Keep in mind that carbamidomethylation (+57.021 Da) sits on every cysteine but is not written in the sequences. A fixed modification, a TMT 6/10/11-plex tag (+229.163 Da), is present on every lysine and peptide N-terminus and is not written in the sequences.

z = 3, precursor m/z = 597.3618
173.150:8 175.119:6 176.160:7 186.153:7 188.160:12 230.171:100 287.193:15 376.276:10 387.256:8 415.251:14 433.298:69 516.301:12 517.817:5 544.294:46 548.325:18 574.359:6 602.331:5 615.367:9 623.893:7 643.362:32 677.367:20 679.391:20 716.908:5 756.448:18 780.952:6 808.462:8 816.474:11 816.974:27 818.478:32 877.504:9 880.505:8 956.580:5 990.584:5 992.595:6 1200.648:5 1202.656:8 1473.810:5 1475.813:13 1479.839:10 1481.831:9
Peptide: GQEVIKEDGK (0.99)
PTMs: only the fixed ones
Formula: C70[13C]12H139N16[15N]3O24
Monoisotopic mass: 1789.0554 Da
Matched intensity: 66%
Cleavages seen: 9 of 9
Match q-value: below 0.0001
Species: Mus musculus
Observed mass: 1789.064 Da
Order not fixed by the main ion series: none
Identified fragments:
376.276	y1+
433.298	y2+
548.325	y3+
677.367	y4+
517.817	y5++
574.359	y6++
623.893	y7++
287.193	b1+
415.251	b2+
544.294	b3+
643.362	b4+
756.448	b5+
679.391	b8++
387.256	a2+
516.301	a3+
615.367	a4+
602.331	internal KED
230.171	cleaved tag

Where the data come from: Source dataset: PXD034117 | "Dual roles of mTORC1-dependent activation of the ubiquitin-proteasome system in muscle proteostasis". Taxonomy: Mus musculus. Sample conditions: material: skeletal muscle. Proteolytic enzyme: trypsin. Instrument | Q Exactive HF.